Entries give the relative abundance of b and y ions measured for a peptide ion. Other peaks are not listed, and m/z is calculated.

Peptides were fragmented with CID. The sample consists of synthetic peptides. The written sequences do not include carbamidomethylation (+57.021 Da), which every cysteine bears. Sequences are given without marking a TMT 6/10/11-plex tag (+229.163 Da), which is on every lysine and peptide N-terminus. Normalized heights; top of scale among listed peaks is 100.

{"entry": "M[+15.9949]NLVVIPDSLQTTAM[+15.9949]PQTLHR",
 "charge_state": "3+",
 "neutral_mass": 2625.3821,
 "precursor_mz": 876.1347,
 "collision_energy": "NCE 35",
 "x": [312.178,376.214,377.206,485.250,491.249,526.310,535.774,586.298,604.333,650.327,654.368,703.401,706.869,750.385,751.421,802.469,807.899,856.425,898.456,912.967,915.553,969.493,1012.606,1068.578,1070.541,1125.599,1127.633,1171.589,1226.642,1299.647,1327.749,1455.808,1556.856],
 "rel_int": [5.4,32.4,2.7,5.4,2.7,5.4,16.2,10.8,8.1,8.1,10.8,18.9,10.8,13.5,62.2,40.6,2.7,37.8,27.0,5.4,100.0,18.9,2.7,5.4,24.3,10.8,10.8,16.2,32.4,5.4,8.1,8.1,2.7],
 "annotation": ["y2","y6++","b1","y8++","b2","y4","y9++","y10++","b3","y11++","y5","b4","y12++","y13++","y6","b5","y14++","y15++","y7","y16++","b6","y8","b7","y19++","y9","y20++","b8","y10","b20++","y11","b10","b11","b12"]}

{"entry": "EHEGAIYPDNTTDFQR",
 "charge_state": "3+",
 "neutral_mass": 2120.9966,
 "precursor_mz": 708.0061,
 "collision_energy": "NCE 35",
 "x": [248.639,303.178,313.161,341.672,377.190,433.732,450.246,496.272,498.723,515.264,547.249,563.790,565.273,621.304,625.314,628.781,666.321,678.325,682.336,685.323,720.841,728.849,749.352,753.373,767.368,779.373,836.886,866.457,881.411,882.403,910.420,974.450,996.438,1029.520,1093.491,1256.554],
 "rel_int": [1.0,2.0,2.0,26.0,57.0,100.0,8.0,8.0,7.0,65.0,93.0,4.0,5.0,9.0,2.0,66.0,10.0,6.0,6.0,4.0,1.0,5.0,2.0,16.0,6.0,2.0,10.0,36.0,9.0,3.0,3.0,5.0,6.0,47.0,87.0,16.0],
 "annotation": ["b2++","y2","b3++","b4++","b5++","b6++","y3","b2","y8++","b7++","y9++","b8++","y4","b9++","b3","y10++","y5","b10++","b4","y11++","y12++","b11++","y13++","b5","y6","b12++","b13++","b6","y7","y15++","b14++","b15++","y8","b7","y9","y10"]}

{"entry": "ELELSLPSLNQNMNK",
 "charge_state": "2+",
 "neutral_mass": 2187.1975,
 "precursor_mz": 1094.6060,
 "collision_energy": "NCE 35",
 "x": [359.213,376.276,472.297,490.319,601.339,621.359,637.840,694.382,714.424,735.402,737.898,794.440,801.456,858.961,863.461,914.540,915.503,977.504,1011.592,1098.624,1177.620,1211.708,1274.672,1325.751,1387.756,1453.810,1474.789,1567.853,1587.873,1698.893,1716.915,1812.936,1829.999],
 "rel_int": [6.0,12.0,28.0,5.0,28.0,5.0,6.0,1.0,24.0,7.0,3.0,5.0,59.0,2.0,6.0,39.0,22.0,15.0,3.0,2.0,6.0,3.0,100.0,4.0,13.0,3.0,15.0,2.0,7.0,1.0,6.0,4.0,2.0],
 "annotation": ["b1","y1","b2","y2","b3","y3","y9++","y10++","b4","y4","y11++","y12++","b5","y13++","y5","b6","y14++","y6","b7","b8","y8","b9","y9","b10","y10","b11","y11","b12","y12","b13","y13","b14","y14"]}

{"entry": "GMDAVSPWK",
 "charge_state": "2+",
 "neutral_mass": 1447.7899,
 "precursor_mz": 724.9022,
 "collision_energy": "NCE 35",
 "x": [287.192,376.276,418.232,533.259,562.355,604.296,659.408,703.365,746.440,790.397,845.508,887.449,916.545,1031.572,1073.529,1162.613],
 "rel_int": [5.0,21.0,8.0,100.0,8.0,31.0,59.0,36.0,47.0,29.0,14.0,1.0,69.0,7.0,7.0,2.0],
 "annotation": ["b1","y1","b2","b3","y2","b4","y3","b5","y4","b6","y5","b7","y6","y7","b8","y8"]}

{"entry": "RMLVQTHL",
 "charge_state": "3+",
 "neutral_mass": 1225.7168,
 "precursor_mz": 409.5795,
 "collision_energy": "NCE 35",
 "x": [132.102,193.639,269.161,355.713,365.236,429.265,479.789,498.267,517.312,548.318,597.336,958.571],
 "rel_int": [6.4,2.1,6.4,4.3,4.3,29.8,100.0,2.1,4.3,97.9,2.1,2.1],
 "annotation": ["y1","b1++","y2","y6++","b4++","b5++","b6++","y4","b2","b7++","y5","b6"]}

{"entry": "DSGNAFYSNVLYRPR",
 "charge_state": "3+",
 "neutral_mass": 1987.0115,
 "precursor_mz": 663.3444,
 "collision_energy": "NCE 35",
 "x": [272.172,296.172,345.197,352.714,402.248,428.273,432.229,459.269,489.251,502.785,584.317,591.336,603.294,674.331,693.370,704.420,750.391,778.902,803.489,821.399,822.418,858.931,907.457,917.532,984.462,1004.564,1071.495,1167.627,1185.537,1284.606,1397.690],
 "rel_int": [11.6,2.1,10.5,3.2,8.4,4.2,5.3,6.3,7.4,7.4,15.8,16.8,29.5,56.8,7.4,23.2,5.3,9.5,7.4,71.6,100.0,32.6,24.2,56.8,12.6,7.4,4.2,7.4,9.5,3.2,2.1],
 "annotation": ["y2","y4++","b1","y5++","y6++","y3","b2","y7++","b3","y8++","y9++","y4","b4","b5","y11++","y5","y12++","y13++","y6","b6","y14++","b13++","b14++","y7","b7","y8","b8","y9","b9","b10","b11"]}

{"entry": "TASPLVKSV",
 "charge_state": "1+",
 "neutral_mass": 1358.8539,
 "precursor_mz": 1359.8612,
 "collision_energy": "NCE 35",
 "x": [402.255,489.287,562.376,586.340,661.445,699.424,774.529,798.492,871.581,958.613,1029.651,1155.750,1242.782],
 "rel_int": [8.0,35.0,54.0,3.0,30.0,66.0,3.0,79.0,100.0,32.0,28.0,92.0,23.0],
 "annotation": ["b2","b3","y3","b4","y4","b5","y5","b6","y6","y7","y8","b7","b8"]}

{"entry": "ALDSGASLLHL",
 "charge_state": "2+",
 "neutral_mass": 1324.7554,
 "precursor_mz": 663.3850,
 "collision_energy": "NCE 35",
 "x": [269.161,301.207,382.245,414.291,456.743,495.329,529.318,582.361,597.838,616.350,673.372,744.409,797.452,831.441,912.479,944.525,1025.563,1057.609],
 "rel_int": [29.0,3.0,6.0,2.0,2.0,2.0,33.0,8.0,100.0,2.0,2.0,7.0,17.0,13.0,2.0,31.0,2.0,95.0],
 "annotation": ["y2","b1","y3","b2","y9++","y4","b3","y5","b10++","b4","b5","b6","y8","b7","y9","b8","y10","b9"]}